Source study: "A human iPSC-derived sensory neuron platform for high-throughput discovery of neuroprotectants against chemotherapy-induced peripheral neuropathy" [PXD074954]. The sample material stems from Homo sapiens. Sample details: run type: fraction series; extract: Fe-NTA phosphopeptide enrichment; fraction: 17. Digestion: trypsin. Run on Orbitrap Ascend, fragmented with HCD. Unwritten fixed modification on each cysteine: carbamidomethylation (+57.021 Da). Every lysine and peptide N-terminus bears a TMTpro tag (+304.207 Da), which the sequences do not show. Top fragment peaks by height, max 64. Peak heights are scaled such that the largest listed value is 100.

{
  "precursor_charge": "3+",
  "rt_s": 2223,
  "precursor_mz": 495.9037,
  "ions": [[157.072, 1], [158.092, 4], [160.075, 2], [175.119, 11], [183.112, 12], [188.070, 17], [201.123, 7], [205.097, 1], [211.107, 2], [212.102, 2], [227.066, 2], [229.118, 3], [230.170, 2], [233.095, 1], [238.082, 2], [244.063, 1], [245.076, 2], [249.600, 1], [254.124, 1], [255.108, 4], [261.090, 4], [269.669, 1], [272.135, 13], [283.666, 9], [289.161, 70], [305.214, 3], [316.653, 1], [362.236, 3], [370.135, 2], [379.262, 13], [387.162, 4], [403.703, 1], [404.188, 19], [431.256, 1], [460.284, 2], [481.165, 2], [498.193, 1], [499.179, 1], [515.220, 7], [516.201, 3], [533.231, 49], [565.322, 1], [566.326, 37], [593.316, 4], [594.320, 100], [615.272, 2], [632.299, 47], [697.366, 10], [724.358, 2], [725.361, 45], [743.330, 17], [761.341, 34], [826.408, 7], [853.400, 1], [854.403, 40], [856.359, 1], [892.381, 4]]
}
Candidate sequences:
- GS[Dehydrated]YMEVEDNR (0.90)
Formula: C56[13C]7H97N15[15N]2O22S | Mass error: +0.2 ppm | Intensity explained: 86% | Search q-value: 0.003 | Source protein: Aquaporin-4 (AQP4, P55087) | Location: 275-284 | Observed mass: 1484.689 Da | Order taken from the database: none
Annotation:
- 158.09: y1-NH3+
- 175.12: y1+
- 201.12: EV-CO internal
- 211.11: EV-H2O internal
- 227.07: ED-H2O internal
- 229.12: EV internal
- 233.10: ME-CO internal
- 245.08: ED internal
- 261.09: ME internal
- 272.14: y2-NH3+
- 289.16: y2+
- 305.21: cleaved tag
- 316.65: y5++
- 362.24: b1+
- 387.16: y3-NH3+
- 404.19: y3+
- 431.26: b2+
- 515.22: y4-H2O+
- 516.20: y4-NH3+
- 533.23: y4+
- 566.33: a3+
- 594.32: b3+
- 615.27: y5-NH3+
- 632.30: y5+
- 697.37: a4+
- 725.36: b4+
- 743.33: y6-H2O+
- 761.34: y6+
- 826.41: a5+
- 854.40: b5+
- 892.38: y7+